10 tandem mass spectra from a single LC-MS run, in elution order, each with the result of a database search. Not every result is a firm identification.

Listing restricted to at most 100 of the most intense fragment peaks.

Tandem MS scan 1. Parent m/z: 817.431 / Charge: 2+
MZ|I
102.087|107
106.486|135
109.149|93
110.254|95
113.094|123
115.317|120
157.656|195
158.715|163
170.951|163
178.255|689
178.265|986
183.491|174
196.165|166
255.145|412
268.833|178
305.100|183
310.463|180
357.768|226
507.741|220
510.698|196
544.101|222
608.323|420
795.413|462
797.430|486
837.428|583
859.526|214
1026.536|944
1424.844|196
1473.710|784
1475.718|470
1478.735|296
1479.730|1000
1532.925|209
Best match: (tmtpro)-STDTQPAQTQPR
ID confidence: 60%
What each peak is: 255.145 is y2-17, 608.323 is b3, 797.430 is y7, 837.428 is b5, 1026.536 is y9

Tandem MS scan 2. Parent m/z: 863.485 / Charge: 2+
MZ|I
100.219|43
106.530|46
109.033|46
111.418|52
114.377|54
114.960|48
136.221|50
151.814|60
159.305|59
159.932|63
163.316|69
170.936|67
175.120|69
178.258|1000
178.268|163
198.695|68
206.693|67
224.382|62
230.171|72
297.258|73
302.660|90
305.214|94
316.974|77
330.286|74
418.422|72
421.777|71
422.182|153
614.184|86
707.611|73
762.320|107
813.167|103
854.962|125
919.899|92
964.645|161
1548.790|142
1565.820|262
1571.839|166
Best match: (tmtpro)-NLK(tmtpro)PQDSC(cam)R
ID confidence: 90%
Mods: a TMTpro tag on the N-terminus, a TMTpro tag on K3 and carbamidomethylation on C8
What each peak is: 175.120 is y1, 305.214 is cleaved tag, 422.182 is y3, 762.320 is y6, 854.962 is prec-17^2, 964.645 is b3

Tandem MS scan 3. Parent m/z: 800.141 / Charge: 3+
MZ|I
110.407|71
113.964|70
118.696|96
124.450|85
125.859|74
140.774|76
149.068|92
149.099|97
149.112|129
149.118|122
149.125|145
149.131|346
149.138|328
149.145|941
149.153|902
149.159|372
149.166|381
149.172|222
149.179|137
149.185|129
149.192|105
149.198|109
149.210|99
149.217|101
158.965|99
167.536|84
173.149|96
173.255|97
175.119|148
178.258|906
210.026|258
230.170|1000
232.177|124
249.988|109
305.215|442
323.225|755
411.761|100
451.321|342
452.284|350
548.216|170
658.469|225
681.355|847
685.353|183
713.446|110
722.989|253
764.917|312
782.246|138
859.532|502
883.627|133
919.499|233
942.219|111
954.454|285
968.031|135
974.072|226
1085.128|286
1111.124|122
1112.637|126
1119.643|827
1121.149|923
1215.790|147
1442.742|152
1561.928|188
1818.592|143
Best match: (tmtpro)-FNDGTDEK(tmtpro)K(tmtpro)K(tmtpro)
ID confidence: 99%
Mods: a TMTpro tag on the N-terminus, a TMTpro tag on K8, a TMTpro tag on K9 and a TMTpro tag on K10
What each peak is: 305.215 is cleaved tag, 451.321 is y1, 452.284 is b1, 658.469 is y3^2, 681.355 is b3, 722.989 is y4^2, 859.532 is y7^2, 883.627 is y2, 954.454 is b6, 974.072 is y9^2

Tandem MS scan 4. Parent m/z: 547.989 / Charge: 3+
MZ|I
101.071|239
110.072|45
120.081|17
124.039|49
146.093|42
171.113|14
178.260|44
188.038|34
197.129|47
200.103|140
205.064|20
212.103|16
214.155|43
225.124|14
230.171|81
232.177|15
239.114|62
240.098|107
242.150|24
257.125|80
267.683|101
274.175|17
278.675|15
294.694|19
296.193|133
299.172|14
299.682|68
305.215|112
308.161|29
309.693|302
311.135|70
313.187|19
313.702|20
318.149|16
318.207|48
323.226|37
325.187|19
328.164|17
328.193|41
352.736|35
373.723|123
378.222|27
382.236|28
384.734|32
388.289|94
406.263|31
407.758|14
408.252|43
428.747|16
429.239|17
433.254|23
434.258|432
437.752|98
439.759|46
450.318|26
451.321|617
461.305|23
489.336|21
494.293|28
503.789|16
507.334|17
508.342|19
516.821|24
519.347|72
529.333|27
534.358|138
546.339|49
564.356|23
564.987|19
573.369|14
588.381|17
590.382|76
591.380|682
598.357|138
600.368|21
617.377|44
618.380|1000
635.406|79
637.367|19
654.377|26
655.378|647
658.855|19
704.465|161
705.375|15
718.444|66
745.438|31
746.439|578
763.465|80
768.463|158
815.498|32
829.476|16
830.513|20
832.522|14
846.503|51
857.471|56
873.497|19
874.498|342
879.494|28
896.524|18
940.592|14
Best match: (tmtpro)-EIAQQLGM(ox)K(tmtpro)
ID confidence: 99%
Mods: a TMTpro tag on the N-terminus, oxidation on M8 and a TMTpro tag on K9
What each peak is: 101.071 is immonium Q, 171.113 is int LG, 200.103 is int AQ, 205.064 is int GM(ox), 214.155 is int QL-28, 242.150 is int QL, 257.125 is int QQ, 267.683 is y2-64^2, 296.193 is y3-64^2, 299.172 is int QLG, 299.682 is y2^2, 305.215 is cleaved tag, 313.187 is int IAQ, 318.149 is int LGM(ox), 328.164 is int AQQ, 328.193 is y3^2, 352.736 is y4-64^2, 384.734 is y4^2, 406.263 is a1, 434.258 is b1, 451.321 is y1, 519.347 is a2, 529.333 is b2-18, 534.358 is y2-64, 590.382 is a3, 591.380 is y3-64, 598.357 is y2, 600.368 is b3-18, 618.380 is b3, 637.367 is y3-18, 655.378 is y3, 704.465 is y4-64, 718.444 is a4, 746.439 is b4, 768.463 is y4, 832.522 is y5-64, 846.503 is a5, 857.471 is b5-17, 874.498 is b5, 879.494 is y5-17, 896.524 is y5

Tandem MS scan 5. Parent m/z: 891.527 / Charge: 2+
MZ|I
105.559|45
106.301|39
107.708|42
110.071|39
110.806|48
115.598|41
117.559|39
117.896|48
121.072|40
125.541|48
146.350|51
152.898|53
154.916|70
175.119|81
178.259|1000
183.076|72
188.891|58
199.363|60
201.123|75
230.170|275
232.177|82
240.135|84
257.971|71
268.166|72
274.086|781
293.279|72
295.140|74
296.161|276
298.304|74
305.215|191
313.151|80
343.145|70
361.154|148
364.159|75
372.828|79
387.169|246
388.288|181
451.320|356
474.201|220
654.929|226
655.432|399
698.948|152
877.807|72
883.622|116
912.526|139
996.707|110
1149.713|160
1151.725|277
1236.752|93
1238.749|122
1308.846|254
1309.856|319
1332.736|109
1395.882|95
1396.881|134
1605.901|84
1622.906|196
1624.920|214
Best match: (ac)-AC(cam)LSPSQLK(tmtpro)K(tmtpro)
ID confidence: 99%
Mods: acetylation on the N-terminus, carbamidomethylation on C2, a TMTpro tag on K9 and a TMTpro tag on K10
What each peak is: 274.086 is b2, 295.140 is int PSQ-18, 305.215 is cleaved tag, 313.151 is int PSQ, 343.145 is int C(cam)LS-18, 361.154 is int C(cam)LS, 387.169 is b3, 451.320 is y1, 474.201 is b4, 654.929 is y6^2, 883.622 is y2, 996.707 is y3, 1308.846 is y6, 1309.856 is y6 M+1, 1395.882 is y7, 1396.881 is y7 M+1

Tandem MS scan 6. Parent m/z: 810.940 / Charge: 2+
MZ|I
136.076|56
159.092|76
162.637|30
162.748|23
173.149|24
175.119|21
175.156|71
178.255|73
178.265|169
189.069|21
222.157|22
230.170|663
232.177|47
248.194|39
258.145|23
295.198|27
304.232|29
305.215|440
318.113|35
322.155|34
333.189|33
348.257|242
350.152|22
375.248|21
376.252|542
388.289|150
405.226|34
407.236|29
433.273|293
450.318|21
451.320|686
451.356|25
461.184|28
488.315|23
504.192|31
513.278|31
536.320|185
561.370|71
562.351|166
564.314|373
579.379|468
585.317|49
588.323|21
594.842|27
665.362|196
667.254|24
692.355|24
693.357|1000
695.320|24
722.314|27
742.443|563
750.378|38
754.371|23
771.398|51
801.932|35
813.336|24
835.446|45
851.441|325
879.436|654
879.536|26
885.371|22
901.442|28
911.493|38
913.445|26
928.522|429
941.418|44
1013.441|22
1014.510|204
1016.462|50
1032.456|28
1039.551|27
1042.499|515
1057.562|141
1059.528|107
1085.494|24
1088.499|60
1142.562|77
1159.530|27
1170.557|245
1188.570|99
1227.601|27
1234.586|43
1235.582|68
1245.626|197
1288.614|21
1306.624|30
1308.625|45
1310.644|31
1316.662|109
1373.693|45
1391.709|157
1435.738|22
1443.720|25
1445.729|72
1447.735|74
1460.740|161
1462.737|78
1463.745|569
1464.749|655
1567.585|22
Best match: (tmtpro)-AGMEWYQK(tmtpro)
ID confidence: 99%
Mods: a TMTpro tag on the N-terminus and a TMTpro tag on K8
What each peak is: 136.076 is immonium Y, 159.092 is immonium W, 189.069 is int GM, 305.215 is cleaved tag, 318.113 is int GME, 322.155 is int WY-28, 348.257 is a1, 350.152 is int WY, 376.252 is b1, 433.273 is b2, 451.320 is y1, 504.192 is int GMEW, 536.320 is a3, 561.370 is y2-18, 562.351 is y2-17, 564.314 is b3, 579.379 is y2, 665.362 is a4, 693.357 is b4, 742.443 is y3, 801.932 is prec-18^2, 851.441 is a5, 879.436 is b5, 911.493 is y4-17, 928.522 is y4, 1014.510 is a6, 1039.551 is y5-18, 1042.499 is b6, 1057.562 is y5, 1142.562 is a7, 1170.557 is b7, 1245.626 is y7

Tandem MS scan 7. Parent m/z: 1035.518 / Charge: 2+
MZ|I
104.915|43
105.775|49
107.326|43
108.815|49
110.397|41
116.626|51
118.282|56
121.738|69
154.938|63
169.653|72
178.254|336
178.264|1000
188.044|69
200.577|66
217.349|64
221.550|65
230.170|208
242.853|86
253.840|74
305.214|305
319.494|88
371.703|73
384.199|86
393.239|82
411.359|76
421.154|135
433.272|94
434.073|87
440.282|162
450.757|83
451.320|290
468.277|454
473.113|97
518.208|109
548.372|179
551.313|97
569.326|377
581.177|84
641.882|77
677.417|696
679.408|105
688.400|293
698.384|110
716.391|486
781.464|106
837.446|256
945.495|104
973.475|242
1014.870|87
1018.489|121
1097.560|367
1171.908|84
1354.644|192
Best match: (tmtpro)-YTFPC(cam)PYC(cam)PEK(tmtpro)
ID confidence: 99%
Mods: a TMTpro tag on the N-terminus, carbamidomethylation on C5, carbamidomethylation on C8 and a TMTpro tag on K11
What each peak is: 305.214 is cleaved tag, 421.154 is int C(cam)PY, 440.282 is a1, 451.320 is y1, 468.277 is b1, 518.208 is int PC(cam)PY, 551.313 is b2-18, 569.326 is b2, 677.417 is y3, 688.400 is a3, 698.384 is b3-18, 716.391 is b3, 837.446 is y4, 973.475 is b5, 1097.560 is y6, 1354.644 is y8

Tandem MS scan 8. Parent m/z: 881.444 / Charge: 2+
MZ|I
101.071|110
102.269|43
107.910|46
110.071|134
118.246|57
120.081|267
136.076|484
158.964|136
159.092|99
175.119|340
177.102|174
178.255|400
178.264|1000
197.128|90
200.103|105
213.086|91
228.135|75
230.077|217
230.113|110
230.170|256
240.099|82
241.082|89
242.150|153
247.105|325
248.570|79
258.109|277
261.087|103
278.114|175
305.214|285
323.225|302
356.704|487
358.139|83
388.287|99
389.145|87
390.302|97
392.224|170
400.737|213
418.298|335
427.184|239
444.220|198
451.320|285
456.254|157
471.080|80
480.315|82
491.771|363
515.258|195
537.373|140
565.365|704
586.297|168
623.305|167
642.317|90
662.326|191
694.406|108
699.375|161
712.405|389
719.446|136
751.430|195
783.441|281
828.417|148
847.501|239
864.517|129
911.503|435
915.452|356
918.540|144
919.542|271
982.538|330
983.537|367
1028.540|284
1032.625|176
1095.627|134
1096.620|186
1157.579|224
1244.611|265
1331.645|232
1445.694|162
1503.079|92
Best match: (tmtpro)-LFM(ox)AQALQEYNN
ID confidence: 99%
Mods: a TMTpro tag on the N-terminus and oxidation on M3
What each peak is: 101.071 is immonium Q, 120.081 is immonium F, 136.076 is immonium Y, 230.077 is y2-17, 247.105 is y2, 305.214 is cleaved tag, 390.302 is a1, 418.298 is b1, 537.373 is a2, 565.365 is b2, 712.405 is b3, 719.446 is b4-64, 783.441 is b4, 847.501 is b5-64, 911.503 is b5, 918.540 is b6-64, 982.538 is b6, 983.537 is b6 M+1, 1095.627 is b7

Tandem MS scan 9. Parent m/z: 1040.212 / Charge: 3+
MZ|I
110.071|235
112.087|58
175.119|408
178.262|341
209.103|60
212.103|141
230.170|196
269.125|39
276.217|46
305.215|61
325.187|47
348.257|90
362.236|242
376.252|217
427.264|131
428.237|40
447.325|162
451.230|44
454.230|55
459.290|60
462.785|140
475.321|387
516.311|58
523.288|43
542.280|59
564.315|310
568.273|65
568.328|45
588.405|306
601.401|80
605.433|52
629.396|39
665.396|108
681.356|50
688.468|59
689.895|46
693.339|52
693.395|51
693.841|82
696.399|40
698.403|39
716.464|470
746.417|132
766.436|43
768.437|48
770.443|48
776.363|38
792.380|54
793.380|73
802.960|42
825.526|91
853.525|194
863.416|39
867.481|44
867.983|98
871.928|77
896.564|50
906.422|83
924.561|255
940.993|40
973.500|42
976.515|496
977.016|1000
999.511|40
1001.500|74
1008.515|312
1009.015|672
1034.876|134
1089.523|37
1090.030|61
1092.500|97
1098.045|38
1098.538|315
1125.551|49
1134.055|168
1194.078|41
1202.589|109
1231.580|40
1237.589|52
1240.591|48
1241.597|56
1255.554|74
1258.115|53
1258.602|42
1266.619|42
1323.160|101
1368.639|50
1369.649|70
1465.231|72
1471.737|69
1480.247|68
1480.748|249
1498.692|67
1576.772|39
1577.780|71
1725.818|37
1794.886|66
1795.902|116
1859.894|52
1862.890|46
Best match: (tmtpro)-GIIQHAPNLENIELYWNSYNNRR
ID confidence: 99%
Mods: a TMTpro tag on the N-terminus
What each peak is: 110.071 is immonium H, 112.087 is immonium R-17, 175.119 is y1, 305.215 is cleaved tag, 325.187 is int PNL, 362.236 is b1, 427.264 is b5^2, 428.237 is y3-17, 447.325 is a2, 454.230 is int PNLE, 462.785 is b6^2, 475.321 is b2, 542.280 is y4-17, 568.273 is int PNLEN, 568.328 is b8^2, 588.405 is b3, 681.356 is int PNLENI, 688.468 is a4, 693.339 is y10^2, 693.841 is y10^2 M+1, 716.464 is b4, 746.417 is b11^2, 792.380 is y6-17, 802.960 is b12^2, 825.526 is a5, 853.525 is b5, 867.481 is b13^2, 896.564 is a6, 906.422 is y7-17, 924.561 is b6, 1089.523 is y17-17^2, 1090.030 is y17-17^2 M+1, 1092.500 is y8-17, 1098.045 is y17^2, 1255.554 is y9-17, 1368.639 is y10-17, 1369.649 is y10-17 M+1

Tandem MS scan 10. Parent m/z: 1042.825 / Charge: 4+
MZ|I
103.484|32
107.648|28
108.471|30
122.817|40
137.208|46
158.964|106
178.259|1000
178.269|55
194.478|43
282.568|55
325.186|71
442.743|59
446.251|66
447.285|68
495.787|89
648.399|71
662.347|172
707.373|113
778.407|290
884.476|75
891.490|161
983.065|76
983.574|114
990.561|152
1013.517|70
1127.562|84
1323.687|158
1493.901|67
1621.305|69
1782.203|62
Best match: (tmtpro)-AAMEALVVEVSK(tmtpro)QPNIISQLDPVNEHMLNTIR
ID confidence: 90%
Mods: a TMTpro tag on the N-terminus and a TMTpro tag on K12
What each peak is: 325.186 is int PNI, 442.743 is y7^2, 447.285 is b2, 648.399 is int SK(tmtpro)Q, 662.347 is y11^2, 707.373 is b4, 778.407 is b5, 884.476 is y7, 891.490 is b6, 983.065 is b13^2, 983.574 is b13^2 M+1, 990.561 is b7, 1013.517 is y8, 1127.562 is y9, 1323.687 is y11

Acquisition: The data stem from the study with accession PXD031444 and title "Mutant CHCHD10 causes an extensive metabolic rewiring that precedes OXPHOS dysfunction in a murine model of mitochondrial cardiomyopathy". Sample origin: Mus musculus. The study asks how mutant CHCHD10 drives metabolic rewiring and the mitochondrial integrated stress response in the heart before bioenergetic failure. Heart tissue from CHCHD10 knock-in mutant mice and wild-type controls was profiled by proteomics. Sample details: material: heart. Cleavage enzyme: trypsin. The instrument in this experiment was Orbitrap Fusion Lumos; ions were fragmented by HCD.